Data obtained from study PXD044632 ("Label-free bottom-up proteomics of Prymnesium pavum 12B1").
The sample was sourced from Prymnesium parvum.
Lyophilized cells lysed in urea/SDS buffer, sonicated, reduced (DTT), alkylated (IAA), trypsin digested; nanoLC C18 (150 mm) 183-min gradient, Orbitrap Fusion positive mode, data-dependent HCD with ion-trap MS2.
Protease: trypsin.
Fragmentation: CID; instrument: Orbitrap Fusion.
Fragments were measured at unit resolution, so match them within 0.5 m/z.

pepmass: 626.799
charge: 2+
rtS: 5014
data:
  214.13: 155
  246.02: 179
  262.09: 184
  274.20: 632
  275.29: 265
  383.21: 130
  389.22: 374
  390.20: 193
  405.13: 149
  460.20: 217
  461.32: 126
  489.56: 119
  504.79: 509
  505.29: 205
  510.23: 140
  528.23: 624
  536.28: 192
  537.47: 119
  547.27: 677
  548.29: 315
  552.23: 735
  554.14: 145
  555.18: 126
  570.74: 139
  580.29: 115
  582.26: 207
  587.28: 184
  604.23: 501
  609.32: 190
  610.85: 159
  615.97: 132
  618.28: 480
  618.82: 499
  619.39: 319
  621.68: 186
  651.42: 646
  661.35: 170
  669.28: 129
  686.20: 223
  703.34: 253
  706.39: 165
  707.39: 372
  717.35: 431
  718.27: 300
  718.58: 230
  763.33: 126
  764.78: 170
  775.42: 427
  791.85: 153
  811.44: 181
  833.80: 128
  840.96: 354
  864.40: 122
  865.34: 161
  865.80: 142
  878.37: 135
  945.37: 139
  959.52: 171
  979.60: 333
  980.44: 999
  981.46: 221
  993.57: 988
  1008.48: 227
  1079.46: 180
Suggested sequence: LC[+57.0215]DFGLSADVR
Probability correct: 0.99
Could also be: none
PTMs: carbamidomethylation on C2 | Elemental formula: C53H85N15O18S | Intensity explained: 22% | Cleavages seen: 4 of 10 | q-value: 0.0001 | Protein match: Protein kinase domain-containing protein (AB1Y20_020725, A0AB34JY93) | Location: 342-352 | Species: Prymnesium parvum | Order not fixed by the main ion series: L1-C2, D3-F4, G5-L6, A8-R11
Fragment assignments: 274.20: y2 or b2, 389.22: y3 or b3, 460.20: y4, 536.28: b4, 547.27: y5, 548.29: y5 isotope, 706.39: b6, 717.35: y7, 775.42: b7-18, 864.40: b8 or y8, 979.60: y9